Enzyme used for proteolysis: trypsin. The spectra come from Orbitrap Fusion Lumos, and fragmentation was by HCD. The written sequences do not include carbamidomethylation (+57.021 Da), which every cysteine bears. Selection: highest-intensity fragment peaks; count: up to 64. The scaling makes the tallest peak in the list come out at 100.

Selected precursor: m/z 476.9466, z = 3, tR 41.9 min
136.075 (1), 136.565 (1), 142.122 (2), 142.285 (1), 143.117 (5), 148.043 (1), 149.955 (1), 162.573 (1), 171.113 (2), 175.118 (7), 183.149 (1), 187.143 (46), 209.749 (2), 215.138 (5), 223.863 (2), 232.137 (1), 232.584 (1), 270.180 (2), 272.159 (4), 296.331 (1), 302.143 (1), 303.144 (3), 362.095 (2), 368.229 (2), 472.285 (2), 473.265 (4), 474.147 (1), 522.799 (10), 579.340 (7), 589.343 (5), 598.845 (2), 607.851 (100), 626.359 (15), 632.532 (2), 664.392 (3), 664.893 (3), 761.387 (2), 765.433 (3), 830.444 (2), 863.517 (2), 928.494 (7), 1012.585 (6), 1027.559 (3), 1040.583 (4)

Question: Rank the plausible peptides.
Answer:
* TIGLVYRPGSPLR	0.99

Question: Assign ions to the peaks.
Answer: 175.118 is y(1); 472.285 is y(4); 626.359 is y(6); 473.265 is y(8)²⁺; 579.340 is y(10)²⁺; 607.851 is y(11)²⁺; 664.392 is y(12)²⁺; 215.138 is b(2); 272.159 is b(3); 368.229 is y(3)-NH3; 765.433 is y(7)-NH3; 928.494 is y(8)-NH3; 598.845 is y(11)-H2O²⁺; 1027.559 is b(10)-NH3; 187.143 is a(2); 143.117 is internal IG-CO; 171.113 is internal IG; 270.180 is internal GLV; 136.075 is Y immonium; 664.893 is y(12)²⁺ M+1

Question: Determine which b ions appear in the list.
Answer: b2 and b3.